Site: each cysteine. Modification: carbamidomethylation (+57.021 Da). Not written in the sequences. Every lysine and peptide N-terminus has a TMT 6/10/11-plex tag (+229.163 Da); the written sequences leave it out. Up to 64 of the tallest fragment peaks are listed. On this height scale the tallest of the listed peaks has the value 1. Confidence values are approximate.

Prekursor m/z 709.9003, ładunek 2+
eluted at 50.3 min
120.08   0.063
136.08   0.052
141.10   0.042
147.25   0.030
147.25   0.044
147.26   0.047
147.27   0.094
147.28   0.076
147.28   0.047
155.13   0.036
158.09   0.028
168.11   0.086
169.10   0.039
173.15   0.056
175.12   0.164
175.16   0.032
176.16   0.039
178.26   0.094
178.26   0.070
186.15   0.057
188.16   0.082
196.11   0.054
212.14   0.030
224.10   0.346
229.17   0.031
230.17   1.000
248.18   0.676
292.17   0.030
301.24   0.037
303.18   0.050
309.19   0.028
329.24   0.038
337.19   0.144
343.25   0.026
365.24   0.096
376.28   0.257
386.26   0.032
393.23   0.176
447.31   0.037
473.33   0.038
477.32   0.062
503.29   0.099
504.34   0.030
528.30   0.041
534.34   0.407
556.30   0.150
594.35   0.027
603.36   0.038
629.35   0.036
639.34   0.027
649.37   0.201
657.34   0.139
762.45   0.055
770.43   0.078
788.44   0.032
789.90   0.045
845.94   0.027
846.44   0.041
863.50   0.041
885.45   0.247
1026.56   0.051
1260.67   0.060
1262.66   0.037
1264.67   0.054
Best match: YYTLN(+0.98)GTK
Reliability: 0.99
Mods: deamidation on N5 | Elemental formula: C60[13C]8H105N11[15N]2O19 | Share of listed intensity explained: 48% | Bond coverage: 7 of 7 | From protein: Very long-chain specific acyl-CoA dehydrogenase, mitochondrial (Acadvl, G3GYA2) | Residues: 237-244 | Organism: Cricetulus griseus | Measured neutral mass: 1417.786 Da
Fragment annotation:
136.08  imm(Y)
230.17  whole tag
365.24  a(1)
376.28  y(1)
393.23  b(1)
477.32  y(2)
528.30  a(2)
534.34  y(3)
556.30  b(2)
629.35  a(3)
639.34  b(3)-H2O
649.37  y(4)
657.34  b(3)
762.45  y(5)
770.43  b(4)
863.50  y(6)
885.45  b(5)
1026.56  y(7)

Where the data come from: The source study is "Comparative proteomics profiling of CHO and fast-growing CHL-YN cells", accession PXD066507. The sample analysed here came from Cricetulus griseus. Digestion was done with trypsin. Fragmentation by HCD; spectra measured on Orbitrap Fusion Lumos.